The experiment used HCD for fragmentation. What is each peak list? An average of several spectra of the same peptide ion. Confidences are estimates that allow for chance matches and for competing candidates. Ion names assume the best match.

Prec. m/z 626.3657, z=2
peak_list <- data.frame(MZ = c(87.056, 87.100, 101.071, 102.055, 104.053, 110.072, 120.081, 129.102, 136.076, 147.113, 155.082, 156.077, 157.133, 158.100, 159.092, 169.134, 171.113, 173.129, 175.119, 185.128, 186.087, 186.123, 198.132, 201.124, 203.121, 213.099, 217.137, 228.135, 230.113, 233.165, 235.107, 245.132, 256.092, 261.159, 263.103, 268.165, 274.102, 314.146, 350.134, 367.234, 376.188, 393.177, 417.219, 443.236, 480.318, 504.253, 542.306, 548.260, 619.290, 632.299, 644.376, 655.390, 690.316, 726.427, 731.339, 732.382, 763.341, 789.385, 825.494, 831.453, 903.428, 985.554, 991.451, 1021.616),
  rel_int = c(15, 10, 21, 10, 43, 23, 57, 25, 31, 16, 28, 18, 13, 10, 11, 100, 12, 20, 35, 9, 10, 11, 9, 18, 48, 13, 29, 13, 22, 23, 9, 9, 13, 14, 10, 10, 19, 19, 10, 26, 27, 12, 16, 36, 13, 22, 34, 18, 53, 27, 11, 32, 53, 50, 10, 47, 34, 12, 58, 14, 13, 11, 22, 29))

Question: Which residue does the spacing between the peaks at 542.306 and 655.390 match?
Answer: They sit 113.084 apart, and that matches leucine or isoleucine (L/I) (residue mass 113.084).

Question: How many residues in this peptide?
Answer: 12 residues long.

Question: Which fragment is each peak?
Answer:
mz,ion
87.056,Imm-N
104.053,Imm-M
203.121,a2
230.113,y2
367.234,internal PVVA
443.236,y4
480.318,internal PVVAL
542.306,y5
655.390,y6
726.427,y7
825.494,y8
1021.616,y10

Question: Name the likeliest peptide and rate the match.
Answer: MVPVVALVGRPN, very high, 99%

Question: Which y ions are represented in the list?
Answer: y2, y4, y5, y6, y7, y8 and y10.

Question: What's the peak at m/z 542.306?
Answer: The peak at m/z 542.306 comes from y5, that is, the last 5 residues (VGRPN), charge 1+.